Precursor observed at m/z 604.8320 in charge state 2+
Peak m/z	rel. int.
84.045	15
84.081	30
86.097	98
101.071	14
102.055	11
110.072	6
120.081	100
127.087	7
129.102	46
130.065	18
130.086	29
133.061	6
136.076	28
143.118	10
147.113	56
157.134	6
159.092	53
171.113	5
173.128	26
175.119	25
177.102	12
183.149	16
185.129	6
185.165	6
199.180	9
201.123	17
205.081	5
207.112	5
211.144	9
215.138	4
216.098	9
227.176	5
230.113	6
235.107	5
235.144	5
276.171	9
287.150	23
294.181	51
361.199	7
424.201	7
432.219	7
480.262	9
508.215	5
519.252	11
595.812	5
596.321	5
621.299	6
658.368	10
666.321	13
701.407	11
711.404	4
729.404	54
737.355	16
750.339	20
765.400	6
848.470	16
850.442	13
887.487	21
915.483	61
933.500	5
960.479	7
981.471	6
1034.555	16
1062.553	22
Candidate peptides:
#1 (+57.02)-FRPSLAWFK (prob. 0.55)
#2 something unlisted (prob. 0.45)
Neutral mass: 1207.649 Da
Assigned peaks: 84.081: Imm-K-NH3 | 86.097: Imm-L/I | 120.081: Imm-F | 129.102: y1-H2O | 130.086: y1-NH3 | 147.113: y1 | 157.134: internal LA-CO | 159.092: Imm-W | 173.128: internal SL-CO | 177.102: a1 | 185.129: internal LA | 201.123: internal SL | 276.171: y2-H2O | 294.181: y2 | 361.199: b2 | 480.262: y3 | 596.321: prec-NH3(2+) | 658.368: b5 | 701.407: a6 | 729.404: b6 | 848.470: y7 | 887.487: a7 | 915.483: b7 | 1034.555: a8 | 1062.553: b8

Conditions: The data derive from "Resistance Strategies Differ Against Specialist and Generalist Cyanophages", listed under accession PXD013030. Sample details: organism: Synechococcus; treatment: cyanophage infection. The protease used was trypsin. MS instrument: Q Exactive | fragmentation: HCD.